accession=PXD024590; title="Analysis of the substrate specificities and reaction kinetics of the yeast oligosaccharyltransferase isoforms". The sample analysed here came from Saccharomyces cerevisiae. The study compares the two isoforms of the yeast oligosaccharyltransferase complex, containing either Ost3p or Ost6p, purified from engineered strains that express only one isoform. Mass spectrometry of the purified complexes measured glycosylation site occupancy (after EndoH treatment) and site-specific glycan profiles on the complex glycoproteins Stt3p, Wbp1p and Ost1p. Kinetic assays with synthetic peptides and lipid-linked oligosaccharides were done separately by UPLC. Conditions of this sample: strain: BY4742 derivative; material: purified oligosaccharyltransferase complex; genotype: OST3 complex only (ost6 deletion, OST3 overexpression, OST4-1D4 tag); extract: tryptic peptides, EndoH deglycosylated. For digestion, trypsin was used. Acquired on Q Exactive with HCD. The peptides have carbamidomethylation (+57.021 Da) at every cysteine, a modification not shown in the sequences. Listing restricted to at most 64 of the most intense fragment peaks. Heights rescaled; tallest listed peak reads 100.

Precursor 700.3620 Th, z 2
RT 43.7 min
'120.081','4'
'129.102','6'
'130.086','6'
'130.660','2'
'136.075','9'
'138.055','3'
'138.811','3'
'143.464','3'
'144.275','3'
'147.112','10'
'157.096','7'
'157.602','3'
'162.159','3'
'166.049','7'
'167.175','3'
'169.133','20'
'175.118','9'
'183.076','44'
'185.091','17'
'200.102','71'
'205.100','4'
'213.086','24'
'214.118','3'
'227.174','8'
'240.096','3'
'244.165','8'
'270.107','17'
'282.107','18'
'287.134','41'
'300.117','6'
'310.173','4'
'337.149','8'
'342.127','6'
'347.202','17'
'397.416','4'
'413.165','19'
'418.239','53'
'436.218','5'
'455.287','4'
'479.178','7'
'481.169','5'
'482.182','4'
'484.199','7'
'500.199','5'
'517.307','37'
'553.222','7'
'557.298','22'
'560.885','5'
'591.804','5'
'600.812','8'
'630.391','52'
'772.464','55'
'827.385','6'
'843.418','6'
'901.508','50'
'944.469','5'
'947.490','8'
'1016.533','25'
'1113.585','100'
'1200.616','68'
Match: AQSPDEAALVATAR (99%)
Modified residues: none | Elemental formula: C58H98N18O22 | Calculated monoisotopic mass: 1398.7103 Da | Cleavages seen: 10 of 13 | Taxon: Saccharomyces cerevisiae | Order taken from the database: A1-Q2, T12-A13
Labelled peaks: int. SP-CO at 157.096 | y1 at 175.118 | b2-NH3 at 183.076 | int. SP at 185.091 | b2 at 200.102 | int. PD at 213.086 | b3-NH3 at 270.107 | int. SPD-H2O at 282.107 | b3 at 287.134 | int. SPD at 300.117 | int. PDE at 342.127 | y3 at 347.202 | int. PDEA at 413.165 | y4 at 418.239 | b5-NH3 at 482.182 | int. PDEAA at 484.199 | y5 at 517.307 | y11++ at 557.298 | y12-H2O++ at 591.804 | y12++ at 600.812 | y6 at 630.391 | y8 at 772.464 | y9 at 901.508 | y10 at 1016.533 | y11 at 1113.585 | y12 at 1200.616